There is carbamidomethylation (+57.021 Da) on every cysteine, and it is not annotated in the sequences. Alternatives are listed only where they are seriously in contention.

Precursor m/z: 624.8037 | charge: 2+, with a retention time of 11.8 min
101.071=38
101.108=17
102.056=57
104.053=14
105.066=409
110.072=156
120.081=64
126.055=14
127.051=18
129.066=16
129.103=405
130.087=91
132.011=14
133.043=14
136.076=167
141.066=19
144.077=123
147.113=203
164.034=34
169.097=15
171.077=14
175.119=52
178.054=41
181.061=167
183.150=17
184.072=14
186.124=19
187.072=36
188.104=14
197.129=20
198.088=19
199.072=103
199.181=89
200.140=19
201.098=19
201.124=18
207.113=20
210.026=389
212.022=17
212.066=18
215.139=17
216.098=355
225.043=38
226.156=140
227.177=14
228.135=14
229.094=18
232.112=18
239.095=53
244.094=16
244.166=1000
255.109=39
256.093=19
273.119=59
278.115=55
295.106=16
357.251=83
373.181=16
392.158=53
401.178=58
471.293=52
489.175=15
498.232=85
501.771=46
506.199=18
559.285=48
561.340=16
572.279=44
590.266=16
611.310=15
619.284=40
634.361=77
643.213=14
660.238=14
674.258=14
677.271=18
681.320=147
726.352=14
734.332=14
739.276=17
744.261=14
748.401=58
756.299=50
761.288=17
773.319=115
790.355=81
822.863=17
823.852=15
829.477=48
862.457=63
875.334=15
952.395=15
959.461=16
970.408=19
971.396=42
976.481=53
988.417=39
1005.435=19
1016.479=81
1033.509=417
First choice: SQGNNNYNIPK
Conf.: 99%
Not ruled out: -
PTMs: none
Theoretical neutral mass: 1247.5895 Da
Precursor error: +2.7 ppm
Share of listed intensity explained: 54%
Bond coverage: 8 of 10
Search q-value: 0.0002
Protein match: Uncharacterized protein (PF3D7_0323800, O97306)
Position in protein: 872-882
Measured neutral mass: 1247.593 Da
Interpreted peaks:
147.11	y1
244.17	y2
357.25	y3
471.29	y4
634.36	y5
748.40	y6
976.48	y8
1033.51	y9
216.10	b2
273.12	b3
1005.44	b9
129.10	y1-H2O
130.09	y1-NH3
226.16	y2-H2O
959.46	y8-NH3
1016.48	y9-NH3
198.09	b2-H2O
199.07	b2-NH3
255.11	b3-H2O
256.09	b3-NH3
761.29	b7-NH3
875.33	b8-NH3
988.42	b9-NH3
188.10	a2
200.14	int NI-CO
201.10	int NN-CO
228.14	int NI
229.09	int NN
278.12	int NY
392.16	int NNY
506.20	int NNNY
101.07	imm Q
101.11	imm K
136.08	imm Y

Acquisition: The biological material was derived from Plasmodium falciparum 3D7. Conditions of this sample: strain: 3D7; material: gametocytes; extract: acid-extracted histones, in-gel digest. Cleaved with trypsin. The spectra were recorded on Q Exactive Plus.